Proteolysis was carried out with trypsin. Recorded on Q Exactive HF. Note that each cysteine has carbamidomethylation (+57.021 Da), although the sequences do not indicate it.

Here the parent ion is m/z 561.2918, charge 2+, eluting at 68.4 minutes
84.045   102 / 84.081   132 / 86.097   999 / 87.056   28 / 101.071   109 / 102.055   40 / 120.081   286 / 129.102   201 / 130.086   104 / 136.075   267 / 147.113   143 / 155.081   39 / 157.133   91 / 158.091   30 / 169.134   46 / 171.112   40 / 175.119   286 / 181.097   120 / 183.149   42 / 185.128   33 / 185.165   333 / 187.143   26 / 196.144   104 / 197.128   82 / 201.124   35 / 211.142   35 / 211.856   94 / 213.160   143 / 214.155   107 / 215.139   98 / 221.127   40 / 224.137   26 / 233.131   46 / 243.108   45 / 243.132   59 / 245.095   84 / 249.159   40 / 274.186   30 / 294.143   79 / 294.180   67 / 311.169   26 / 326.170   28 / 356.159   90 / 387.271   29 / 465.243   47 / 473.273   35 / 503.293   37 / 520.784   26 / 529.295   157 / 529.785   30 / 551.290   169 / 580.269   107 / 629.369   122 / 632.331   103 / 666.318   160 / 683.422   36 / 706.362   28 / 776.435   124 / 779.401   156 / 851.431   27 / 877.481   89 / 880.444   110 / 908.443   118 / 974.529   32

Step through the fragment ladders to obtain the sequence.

The precursor at m/z 561.2918 with charge 2+ has a neutral mass of 1120.569 Da.

We read the y series from the C-terminus, starting from water plus a proton (19.018):
y1 175.119: +156.101 = R
y2 274.186: +99.067 = V
y3 387.271: +113.085 = L/I
y5 629.369: +242.098 = a gap that could be N + Q
y6 776.435: +147.066 = F
y7 877.481: +101.046 = T
y8 974.529: +97.048 = P
Interval from the last y ion to the full peptide (MH+): 147.05 = M(+15.99)

What the steps support is M[+15.9949]PTF[242.098]LVR; they leave the rest open. Leu and Ile weigh the same, so both are written L.

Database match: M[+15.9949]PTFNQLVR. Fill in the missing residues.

242.098: NQ, 242.102 by calculation
Its calculated mass is 1120.570 Da, and the precursor gives 1120.569.

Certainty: firm
What each peak is: 84.045 [immonium Q-NH3], 86.097 [immonium L/I], 87.056 [immonium N], 101.071 [immonium Q], 120.081 [immonium F], 158.091 [y1-NH3+], 175.119 [y1+], 181.097 [b2-CH4SO+], 245.095 [b2+], 274.186 [y2+], 387.271 [y3+], 629.369 [y5+], 776.435 [y6+], 877.481 [y7+], 974.529 [y8+]